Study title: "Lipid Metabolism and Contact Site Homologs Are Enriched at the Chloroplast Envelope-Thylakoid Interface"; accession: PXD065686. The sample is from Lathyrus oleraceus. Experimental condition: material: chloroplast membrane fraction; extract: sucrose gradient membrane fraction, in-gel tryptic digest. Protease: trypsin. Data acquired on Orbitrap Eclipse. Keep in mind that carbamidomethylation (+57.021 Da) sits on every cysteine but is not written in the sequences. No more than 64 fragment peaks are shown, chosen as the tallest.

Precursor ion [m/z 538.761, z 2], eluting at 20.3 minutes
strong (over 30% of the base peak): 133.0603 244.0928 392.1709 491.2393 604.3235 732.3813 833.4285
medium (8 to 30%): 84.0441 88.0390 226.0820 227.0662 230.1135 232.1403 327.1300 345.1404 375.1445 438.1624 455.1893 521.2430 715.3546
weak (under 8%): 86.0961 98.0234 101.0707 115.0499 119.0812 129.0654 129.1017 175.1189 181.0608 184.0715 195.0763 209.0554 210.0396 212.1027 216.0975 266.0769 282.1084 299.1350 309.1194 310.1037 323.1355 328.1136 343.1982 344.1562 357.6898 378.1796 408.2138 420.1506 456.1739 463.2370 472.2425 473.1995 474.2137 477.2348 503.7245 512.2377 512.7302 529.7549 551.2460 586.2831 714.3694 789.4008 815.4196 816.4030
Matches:
1. DQTQIVCGR [99%]
Elemental formula: C42H73N15O16S
Monoisotopic mass: 1075.5080 Da
Share of listed intensity explained: 80%
Bonds covered: 7 of 8
Source protein: Uncharacterized protein (KIW84_034425, A0A9D5B563)
Location: 137-145
Peak assignments: imm. Q-NH3 84.0441; imm. L/I 86.0961; a1 88.0390; imm. Q 101.0707; y1 175.1189; int. QT-H2O 212.1027; a2 216.0975; b2-H2O 226.0820; b2-NH3 227.0662; int. QT 230.1135; y2 232.1403; b2 244.0928; b3-H2O 327.1300; b3-NH3 328.1136; int. TQI 343.1982; b3 345.1404; y3-NH3 375.1445; y3 392.1709; y7-H2O(2+) 408.2138; b4-H2O 455.1893; b4-NH3 456.1739; y8-H2O(2+) 472.2425; b4 473.1995; y4-NH3 474.2137; y4 491.2393; p-H2O(2+) 529.7549; b5 586.2831; y5 604.3235; y6-NH3 715.3546; y6 732.3813; y7-H2O 815.4196; y7-NH3 816.4030; y7 833.4285